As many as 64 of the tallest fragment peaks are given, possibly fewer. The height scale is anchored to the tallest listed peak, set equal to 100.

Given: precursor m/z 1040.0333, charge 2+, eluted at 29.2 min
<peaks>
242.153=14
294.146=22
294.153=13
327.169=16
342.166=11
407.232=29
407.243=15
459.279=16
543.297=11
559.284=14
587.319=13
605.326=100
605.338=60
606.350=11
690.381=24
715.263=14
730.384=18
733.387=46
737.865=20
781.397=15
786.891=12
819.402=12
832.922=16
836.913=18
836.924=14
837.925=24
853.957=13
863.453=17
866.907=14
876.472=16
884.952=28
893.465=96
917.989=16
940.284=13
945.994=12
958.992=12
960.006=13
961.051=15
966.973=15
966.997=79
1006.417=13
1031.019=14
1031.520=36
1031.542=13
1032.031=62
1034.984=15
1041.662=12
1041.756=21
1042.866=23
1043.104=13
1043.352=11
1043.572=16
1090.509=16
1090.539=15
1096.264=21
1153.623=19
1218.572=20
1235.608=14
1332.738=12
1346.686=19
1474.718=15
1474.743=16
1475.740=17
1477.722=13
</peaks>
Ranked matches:
  (ac)-ADIQTERAYQKQPTIFQ - very strong
PTMs: acetylation on the N-terminus
Formula: C92H143N25O30
Theoretical neutral mass: 2078.0433 Da
Precursor mass error: +4.2 ppm
Matched intensity: 49%
Backbone bonds with an ion: 9 of 16
Protein: Small ribosomal subunit protein uS17 (Rps11, P62281)
Protein positions: 2-18
Neutral mass: 2078.052 Da
Residues the ladder does not order: A1-I3, Q4-E6, R7-Y9, P13-T14
What each peak is:
294.146  y2
327.169  int. QPT
342.166  b3
407.232  y3
587.319  y5-H2O
605.326  y5
690.381  y11(2+)
733.387  y6
737.865  b12(2+)
836.913  b14(2+)
884.952  b15-NH3(2+)
893.465  b15(2+)
966.997  b16(2+)
1031.019  precursor-H2O(2+)
1031.520  precursor-NH3(2+)
1032.031  precursor-NH3(2+) isotope
1090.509  b9
1218.572  b10
1346.686  b11
1474.718  b12

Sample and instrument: Sample from Mus musculus. Protease: none. Spectra from timsTOF HT.